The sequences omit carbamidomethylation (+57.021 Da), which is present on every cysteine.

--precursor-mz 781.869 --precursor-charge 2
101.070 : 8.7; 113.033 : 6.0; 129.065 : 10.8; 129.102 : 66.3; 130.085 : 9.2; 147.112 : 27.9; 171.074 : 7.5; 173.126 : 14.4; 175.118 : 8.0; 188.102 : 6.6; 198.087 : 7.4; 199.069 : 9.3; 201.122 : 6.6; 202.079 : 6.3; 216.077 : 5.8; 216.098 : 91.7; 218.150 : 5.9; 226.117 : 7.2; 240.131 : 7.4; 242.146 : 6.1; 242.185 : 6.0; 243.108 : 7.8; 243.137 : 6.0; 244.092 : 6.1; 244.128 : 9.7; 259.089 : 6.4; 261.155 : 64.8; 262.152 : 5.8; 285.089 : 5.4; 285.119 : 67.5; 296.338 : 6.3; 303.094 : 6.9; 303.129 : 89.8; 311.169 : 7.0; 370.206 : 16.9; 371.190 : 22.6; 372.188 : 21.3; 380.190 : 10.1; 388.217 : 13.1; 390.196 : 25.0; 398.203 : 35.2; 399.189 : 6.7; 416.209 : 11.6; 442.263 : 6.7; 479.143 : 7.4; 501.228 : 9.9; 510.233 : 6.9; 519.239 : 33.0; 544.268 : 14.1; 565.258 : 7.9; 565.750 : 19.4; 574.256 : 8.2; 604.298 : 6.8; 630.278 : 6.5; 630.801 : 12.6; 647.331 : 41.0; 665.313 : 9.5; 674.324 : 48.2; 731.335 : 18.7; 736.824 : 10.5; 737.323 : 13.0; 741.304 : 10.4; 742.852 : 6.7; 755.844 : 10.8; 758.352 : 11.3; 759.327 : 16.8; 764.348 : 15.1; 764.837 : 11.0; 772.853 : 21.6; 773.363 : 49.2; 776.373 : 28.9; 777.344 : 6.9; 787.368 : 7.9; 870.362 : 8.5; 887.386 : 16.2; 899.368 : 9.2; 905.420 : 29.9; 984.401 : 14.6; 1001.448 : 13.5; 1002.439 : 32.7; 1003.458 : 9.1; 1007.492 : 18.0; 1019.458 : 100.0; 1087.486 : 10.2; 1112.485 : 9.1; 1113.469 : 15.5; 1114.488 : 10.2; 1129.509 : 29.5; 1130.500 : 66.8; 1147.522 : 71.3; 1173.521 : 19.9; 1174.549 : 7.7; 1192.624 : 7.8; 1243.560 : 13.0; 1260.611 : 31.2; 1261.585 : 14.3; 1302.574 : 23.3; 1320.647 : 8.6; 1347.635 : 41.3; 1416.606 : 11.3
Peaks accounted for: {"147.112": "y1", "261.155": "y2", "390.196": "y3", "519.239": "y4", "647.331": "y5", "776.373": "y6", "905.420": "y7", "1019.458": "y8", "510.233": "y8^2+", "1147.522": "y9", "574.256": "y9^2+", "1260.611": "y10", "630.801": "y10^2+", "1347.635": "y11", "674.324": "y11^2+", "731.335": "y12^2+", "216.098": "b2", "303.129": "b3", "416.209": "b4", "544.268": "b5", "787.368": "b7", "1173.521": "b10", "1302.574": "b11", "1416.606": "b12", "129.102": "y1-18", "130.085": "y1-17", "244.128": "y2-17", "372.188": "y3-18", "501.228": "y4-18", "758.352": "y6-18", "1001.448": "y8-18", "1002.439": "y8-17", "1129.509": "y9-18", "1130.500": "y9-17", "565.258": "y9-18^2+", "565.750": "y9-17^2+", "1243.560": "y10-17", "665.313": "y11-18^2+", "198.087": "b2-18", "199.069": "b2-17", "285.119": "b3-18", "398.203": "b4-18", "399.189": "b4-17", "899.368": "b8-17", "188.102": "a2", "388.217": "a4", "772.853": "precursor-18^2+", "773.363": "precursor-17^2+", "173.126": "int(SL-28)", "201.122": "int(SL)", "202.079": "int(NS)", "242.146": "int(LQ)", "243.108": "int(QN)", "244.092": "int(NE)", "101.070": "immonium Q"}
Match: TNSLQNEEKEENK (confidence 99%)
Mods: none | Chemical formula: C62H103N19O28 | Matched intensity: 77% | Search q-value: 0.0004 | Protein: Sperm surface protein Sp17 (SPA17, Q15506)

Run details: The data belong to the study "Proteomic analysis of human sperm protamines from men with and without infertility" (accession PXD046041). Taxon: Homo sapiens. The sample: material: sperm; extract: acid-extracted protamines, gel bands of protamine 1 and 2. The protease here was trypsin. Mass spectrometer: Orbitrap Fusion Lumos.